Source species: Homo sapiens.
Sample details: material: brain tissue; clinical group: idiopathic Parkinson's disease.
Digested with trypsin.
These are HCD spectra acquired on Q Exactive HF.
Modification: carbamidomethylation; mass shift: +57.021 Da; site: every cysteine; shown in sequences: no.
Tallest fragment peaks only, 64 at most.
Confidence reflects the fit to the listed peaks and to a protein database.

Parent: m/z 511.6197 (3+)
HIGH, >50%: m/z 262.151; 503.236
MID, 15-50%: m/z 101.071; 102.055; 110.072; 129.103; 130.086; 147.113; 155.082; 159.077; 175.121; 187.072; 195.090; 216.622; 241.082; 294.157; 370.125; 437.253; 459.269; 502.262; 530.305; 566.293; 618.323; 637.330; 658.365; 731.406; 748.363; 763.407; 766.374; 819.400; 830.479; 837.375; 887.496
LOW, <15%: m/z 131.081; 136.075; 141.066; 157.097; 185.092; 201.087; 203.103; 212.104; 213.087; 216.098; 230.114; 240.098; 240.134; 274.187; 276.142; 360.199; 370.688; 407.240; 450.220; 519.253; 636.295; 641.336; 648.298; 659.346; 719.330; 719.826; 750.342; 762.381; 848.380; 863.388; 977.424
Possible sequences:
1) KIQTTTTTQAVQGR [90%]
Elemental formula: C63H113N21O23
Mass error: +3.6 ppm
Bond coverage: 5 of 13
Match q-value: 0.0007
Source protein: Neurobeachin (NBEA, Q8NFP9)
Residues: 1279-1292
Protein's organism: Homo sapiens
Precursor neutral mass: 1531.837 Da
Interpreted peaks: 101.071: immonium Q; 175.121: y1; 360.199: y3; 459.269: y4; 530.305: y5; 637.330: y12-H2O^2+; 641.336: y6-NH3; 658.365: y6